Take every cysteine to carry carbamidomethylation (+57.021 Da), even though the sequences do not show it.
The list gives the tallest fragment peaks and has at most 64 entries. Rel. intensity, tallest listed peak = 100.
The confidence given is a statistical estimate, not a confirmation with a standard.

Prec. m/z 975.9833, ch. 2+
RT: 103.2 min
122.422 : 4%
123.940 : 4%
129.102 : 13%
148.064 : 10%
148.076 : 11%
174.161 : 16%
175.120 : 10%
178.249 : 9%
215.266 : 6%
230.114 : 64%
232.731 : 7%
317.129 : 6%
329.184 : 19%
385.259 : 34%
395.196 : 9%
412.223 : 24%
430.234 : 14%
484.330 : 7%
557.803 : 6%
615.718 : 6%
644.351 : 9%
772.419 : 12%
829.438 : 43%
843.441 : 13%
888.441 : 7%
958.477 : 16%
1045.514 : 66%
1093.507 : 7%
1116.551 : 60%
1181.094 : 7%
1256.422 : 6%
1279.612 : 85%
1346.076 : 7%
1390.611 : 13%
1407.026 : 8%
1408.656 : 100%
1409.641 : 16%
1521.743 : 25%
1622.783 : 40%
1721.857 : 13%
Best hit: TQVTIEYASEGGACVPLR [confident, 99%]
Elemental formula: C83H135N23O29S; Share of listed intensity explained: 78%; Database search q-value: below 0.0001; Neutral mass: 1949.952 Da; Order not shown by the fragments: T1-Q2, G12-A13, P16-L17
Fragment annotation:
122.422 : 4% "?"
123.940 : 4% "?"
129.102 : 13% "?"
148.064 : 10% "?"
148.076 : 11% "?"
174.161 : 16% "?"
175.120 : 10% "y1"
178.249 : 9% "?"
215.266 : 6% "?"
230.114 : 64% "b2"
232.731 : 7% "?"
317.129 : 6% "?"
329.184 : 19% "b3"
385.259 : 34% "y3"
395.196 : 9% "?"
412.223 : 24% "b4-H2O"
430.234 : 14% "b4"
484.330 : 7% "y4"
557.803 : 6% "?"
615.718 : 6% "?"
644.351 : 9% "y5"
772.419 : 12% "y7"
829.438 : 43% "y8"
843.441 : 13% "?"
888.441 : 7% "b8-H2O"
958.477 : 16% "y9"
1045.514 : 66% "y10"
1093.507 : 7% "?"
1116.551 : 60% "y11"
1181.094 : 7% "?"
1256.422 : 6% "?"
1279.612 : 85% "y12"
1346.076 : 7% "?"
1390.611 : 13% "?"
1407.026 : 8% "?"
1408.656 : 100% "y13"
1409.641 : 16% "?"
1521.743 : 25% "y14"
1622.783 : 40% "y15"
1721.857 : 13% "y16"

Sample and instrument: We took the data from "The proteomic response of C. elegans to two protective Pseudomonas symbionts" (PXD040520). Sample from Caenorhabditis elegans. Recorded for this sample: material: whole body; genotype: wild type; treatment: Escherichia coli OP50 (control); time: 12 h post L4 (young adult); medium: peptone-free medium plates. Digestion of the proteins employed trypsin. Setup: Orbitrap Fusion Lumos, HCD.